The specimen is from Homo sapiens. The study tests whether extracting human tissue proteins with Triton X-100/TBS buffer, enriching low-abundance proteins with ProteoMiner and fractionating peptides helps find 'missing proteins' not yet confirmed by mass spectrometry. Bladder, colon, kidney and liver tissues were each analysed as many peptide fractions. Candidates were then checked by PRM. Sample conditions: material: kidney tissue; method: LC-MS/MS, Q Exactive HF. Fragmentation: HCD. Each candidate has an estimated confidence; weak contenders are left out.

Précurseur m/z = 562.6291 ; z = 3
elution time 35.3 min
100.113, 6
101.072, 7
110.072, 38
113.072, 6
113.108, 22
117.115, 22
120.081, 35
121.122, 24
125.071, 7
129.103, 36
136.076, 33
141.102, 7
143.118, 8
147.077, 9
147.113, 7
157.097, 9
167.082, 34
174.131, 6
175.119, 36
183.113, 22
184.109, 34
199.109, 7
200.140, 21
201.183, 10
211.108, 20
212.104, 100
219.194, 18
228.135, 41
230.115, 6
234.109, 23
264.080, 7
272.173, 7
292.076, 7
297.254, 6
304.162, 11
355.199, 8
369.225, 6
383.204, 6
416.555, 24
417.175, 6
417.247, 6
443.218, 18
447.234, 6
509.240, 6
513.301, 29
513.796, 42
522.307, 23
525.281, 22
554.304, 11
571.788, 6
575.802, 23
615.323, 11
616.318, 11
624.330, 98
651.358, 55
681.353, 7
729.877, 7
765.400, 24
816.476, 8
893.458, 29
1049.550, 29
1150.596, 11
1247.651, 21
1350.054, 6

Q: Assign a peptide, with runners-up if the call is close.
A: {"LNPNPTGVQNPHIER": "99%"}

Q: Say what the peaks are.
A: {"immonium Q": 101.072, "immonium H": 110.072, "internal GV-CO": 129.103, "internal GV": 157.097, "y1": 175.119, "internal NP-CO": 184.109, "internal PT": 199.109, "a2": 200.140, "b2-NH3": 211.108, "internal NP": 212.104, "b2": 228.135, "y2": 304.162, "internal PTGV": 355.199, "y6++": 383.204, "y3": 417.247, "y7++": 447.234, "y9++": 525.281, "y4": 554.304, "y10++": 575.802, "y11-H2O++": 615.323, "y11++": 624.330, "y5": 651.358, "y12++": 681.353, "y13++": 729.877, "y6": 765.400, "y7": 893.458, "y9": 1049.550, "y10": 1150.596, "y11": 1247.651}

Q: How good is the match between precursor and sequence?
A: We calculate m/z 562.6288, so the error is +0.6 ppm.

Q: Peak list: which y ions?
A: y1, y2, y3, y4, y5, y6, y7, y9, y10, y11, y12 and y13.

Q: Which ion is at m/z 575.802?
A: m/z 575.802 = y10++; the last 10 residues (TGVQNPHIER), charge 2+.

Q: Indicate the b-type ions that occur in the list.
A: b2.